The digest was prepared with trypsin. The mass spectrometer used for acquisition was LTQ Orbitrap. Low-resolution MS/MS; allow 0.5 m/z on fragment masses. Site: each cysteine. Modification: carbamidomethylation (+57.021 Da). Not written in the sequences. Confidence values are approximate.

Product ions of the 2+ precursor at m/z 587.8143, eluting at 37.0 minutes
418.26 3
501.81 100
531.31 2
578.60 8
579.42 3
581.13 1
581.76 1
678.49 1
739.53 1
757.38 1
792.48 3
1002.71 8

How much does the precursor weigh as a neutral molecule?
Neutral mass = 2 × (m/z − 1.00728) = 1173.614 Da.

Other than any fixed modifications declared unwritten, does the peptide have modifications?
Negative.

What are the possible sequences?
TAPINFLNER
Certainty: 0.99
Other candidates: none in contention

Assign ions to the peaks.
501.81 y8++ | 1002.71 y8 | 792.48 y6 | 418.26 y3 | 531.31 y4 | 739.53 b7-H2O

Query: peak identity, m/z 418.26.
The ion y3 gives the peak at m/z 418.26; it corresponds to the last 3 residues (NER), charge 1+.